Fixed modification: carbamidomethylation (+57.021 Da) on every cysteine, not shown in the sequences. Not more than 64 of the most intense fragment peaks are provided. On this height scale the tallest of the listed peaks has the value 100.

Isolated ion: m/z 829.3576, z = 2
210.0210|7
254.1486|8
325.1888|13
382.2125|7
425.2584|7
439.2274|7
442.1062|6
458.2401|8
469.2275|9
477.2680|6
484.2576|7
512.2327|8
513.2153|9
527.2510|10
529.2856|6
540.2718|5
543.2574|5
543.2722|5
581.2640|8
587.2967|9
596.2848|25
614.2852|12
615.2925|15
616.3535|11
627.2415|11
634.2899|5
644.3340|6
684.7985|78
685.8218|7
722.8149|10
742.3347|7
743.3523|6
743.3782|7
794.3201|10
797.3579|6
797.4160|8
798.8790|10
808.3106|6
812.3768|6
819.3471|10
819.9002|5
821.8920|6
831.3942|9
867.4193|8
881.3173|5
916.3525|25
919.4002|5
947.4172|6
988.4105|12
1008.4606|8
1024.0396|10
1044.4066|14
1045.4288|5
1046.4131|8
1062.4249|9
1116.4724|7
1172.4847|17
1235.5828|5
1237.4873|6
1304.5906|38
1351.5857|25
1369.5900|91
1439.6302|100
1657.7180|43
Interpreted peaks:
| m/z | ion |
|---|---|
| 627.2415 | y5 |
| 916.3525 | y8 |
| 1044.4066 | y10 |
| 1172.4847 | y12 |
| 684.7985 | y14²⁺ |
| 1439.6302 | y15 |
| 543.2574 | b6 |
| 614.2852 | b7 |
| 1304.5906 | y14-CH4SO |
| 1351.5857 | y14-NH3 |
| 596.2848 | b7-H2O |
| 797.3579 | p-CH4SO²⁺ |
| 254.1486 | internal PVG |
Ranked matches:
1. SMAPVGAGASMADM[Oxidation]M[Oxidation]AK [likely]
2. SMAPVGAGASM[Oxidation]ADMM[Oxidation]AK [long shot]
These differ only in where the modification sits.
Protein: Translation initiation factor IF-2 (infB, Q9AC25); Position in protein: 782-798; Organism: Caulobacter vibrioides

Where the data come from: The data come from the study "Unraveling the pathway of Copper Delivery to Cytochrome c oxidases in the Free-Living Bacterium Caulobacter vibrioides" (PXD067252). The sample analysed here came from Caulobacter vibrioides NA1000. Sample details: strain: NA1000; material: whole cells. The proteins underwent trypsin digestion. Acquisition instrument: timsTOF Pro.